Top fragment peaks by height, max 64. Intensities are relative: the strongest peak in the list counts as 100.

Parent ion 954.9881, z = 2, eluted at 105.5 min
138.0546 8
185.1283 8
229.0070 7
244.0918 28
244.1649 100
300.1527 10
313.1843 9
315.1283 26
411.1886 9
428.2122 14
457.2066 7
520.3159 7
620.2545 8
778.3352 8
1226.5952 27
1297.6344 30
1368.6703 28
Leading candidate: LAQDLAASYDQNVYIPK (very strong)
Modifications: none
Monoisotopic mass: 1907.9629 Da
Error: -0.7 ppm
Cleavages seen: 8 of 16
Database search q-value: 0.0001
Organism: Plasmodium berghei
Residues the ladder does not order: L1-A2, S8-V13, Y14-I15, P16-K17
Matched peaks: 244.16 [y2], 1297.63 [y11], 1368.67 [y12], 244.09 [int QD], 1226.60 [y10], 315.13 [int AQD], 428.21 [b4], 300.15 [int DLA], 411.19 [b4-NH3], 313.18 [b3], 185.13 [b2], 520.32 [y4]

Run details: Protease for the digest: trypsin. Spectra from Q Exactive Plus.